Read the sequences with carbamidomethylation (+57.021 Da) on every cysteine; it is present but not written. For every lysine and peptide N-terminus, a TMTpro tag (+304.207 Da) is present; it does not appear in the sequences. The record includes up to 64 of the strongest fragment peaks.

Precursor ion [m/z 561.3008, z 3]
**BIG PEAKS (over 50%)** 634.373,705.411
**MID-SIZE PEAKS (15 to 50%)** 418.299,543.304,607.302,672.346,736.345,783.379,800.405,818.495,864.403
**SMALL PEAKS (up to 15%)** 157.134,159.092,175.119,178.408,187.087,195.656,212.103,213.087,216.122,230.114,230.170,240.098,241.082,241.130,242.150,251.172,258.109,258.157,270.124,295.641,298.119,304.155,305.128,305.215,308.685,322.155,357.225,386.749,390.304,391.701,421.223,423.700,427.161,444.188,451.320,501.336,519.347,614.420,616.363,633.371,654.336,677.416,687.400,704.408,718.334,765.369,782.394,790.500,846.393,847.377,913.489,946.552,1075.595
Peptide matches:
  ITDAIQEWVM(+15.99)R | 99%
Mods: oxidation on M10
Elemental formula: C68[13C]7H121N17[15N]2O22S
Theoretical neutral mass: 1680.8830 Da
Error: -1.4 ppm
Intensity explained: 87%
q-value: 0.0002
Protein match: CTP synthase 1 (CTPS1, P17812)
Organism: Homo sapiens
Observed mass: 1680.881 Da
Peptide ends: one end was not made by the enzyme
Order taken from the database: none
Assignments: 175.119 = y1, 322.155 = y2, 421.223 = y3, 607.302 = y4, 304.155 = y4 2+, 736.345 = y5, 864.403 = y6, 418.299 = b1, 519.347 = b2, 634.373 = b3, 705.411 = b4, 818.495 = b5, 946.552 = b6, 1075.595 = b7, 258.157 = y2-CH4SO, 305.128 = y2-NH3, 357.225 = y3-CH4SO, 543.304 = y4-CH4SO, 295.641 = y4-NH3 2+, 672.346 = y5-CH4SO, 718.334 = y5-H2O, 800.405 = y6-CH4SO, 846.393 = y6-H2O, 847.377 = y6-NH3, 423.700 = y6-H2O 2+, 913.489 = y7-CH4SO, 501.336 = b2-H2O, 616.363 = b3-H2O, 687.400 = b4-H2O, 390.304 = a1, 677.416 = a4, 790.500 = a5, 230.114 = int(QE-CO), 240.098 = int(QE-H2O), 242.150 = int(IQ), 258.109 = int(QE), 444.188 = int(QEW), 159.092 = W immonium, 305.215 = tag ion

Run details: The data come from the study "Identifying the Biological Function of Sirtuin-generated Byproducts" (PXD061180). The biological material was derived from Homo sapiens. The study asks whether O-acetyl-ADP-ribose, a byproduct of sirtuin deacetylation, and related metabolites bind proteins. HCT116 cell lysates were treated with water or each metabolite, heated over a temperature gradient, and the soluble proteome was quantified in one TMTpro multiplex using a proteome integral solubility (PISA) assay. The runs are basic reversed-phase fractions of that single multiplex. Sample details: strain: HCT116; material: cell lysate; extract: soluble fraction after 48-58 °C heat gradient; multiplexed treatments: water control, O-acetyl-ADP-ribose, ADP-ribose, nicotinamide, NAD, AMP (1 mM each). Digestion protease: trypsin. Fragmentation by HCD; spectra measured on Orbitrap Fusion Lumos.